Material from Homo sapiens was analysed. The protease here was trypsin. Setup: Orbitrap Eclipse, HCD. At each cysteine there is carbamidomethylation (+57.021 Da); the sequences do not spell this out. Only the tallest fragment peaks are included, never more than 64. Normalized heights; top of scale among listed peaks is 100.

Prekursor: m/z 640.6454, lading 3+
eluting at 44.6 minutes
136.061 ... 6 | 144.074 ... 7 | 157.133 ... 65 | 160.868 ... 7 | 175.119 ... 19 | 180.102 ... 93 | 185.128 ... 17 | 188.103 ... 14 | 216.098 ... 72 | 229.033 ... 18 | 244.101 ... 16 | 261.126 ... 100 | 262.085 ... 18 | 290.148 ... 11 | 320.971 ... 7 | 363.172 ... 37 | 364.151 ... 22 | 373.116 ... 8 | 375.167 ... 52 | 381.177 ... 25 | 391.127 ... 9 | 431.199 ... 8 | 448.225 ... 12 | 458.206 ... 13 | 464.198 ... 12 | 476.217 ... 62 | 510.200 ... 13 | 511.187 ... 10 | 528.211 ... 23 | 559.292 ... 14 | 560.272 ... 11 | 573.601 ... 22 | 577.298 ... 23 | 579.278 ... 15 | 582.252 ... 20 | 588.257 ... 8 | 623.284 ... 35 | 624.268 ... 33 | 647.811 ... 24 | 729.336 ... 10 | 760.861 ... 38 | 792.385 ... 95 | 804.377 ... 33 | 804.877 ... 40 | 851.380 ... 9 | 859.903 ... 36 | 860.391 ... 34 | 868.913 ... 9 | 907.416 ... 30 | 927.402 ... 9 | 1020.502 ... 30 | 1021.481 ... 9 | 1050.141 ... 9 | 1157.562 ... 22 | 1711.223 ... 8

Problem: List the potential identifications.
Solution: ALQSPEHHIDPIYEDR
Assignment confidence: 0.99
Also possible: none in contention

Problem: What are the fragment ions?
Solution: 175.12 -> y(1), 290.15 -> y(2), 582.25 -> y(4), 792.39 -> y(6), 907.42 -> y(7), 1020.50 -> y(8), 1157.56 -> y(9), 579.28 -> y(9)^2, 647.81 -> y(10)^2, 760.86 -> y(12)^2, 804.38 -> y(13)^2, 185.13 -> b(2), 859.90 -> y(14)-NH3^2, 157.13 -> a(2), 729.34 -> PEHHID internal, 804.88 -> y(13)^2 13C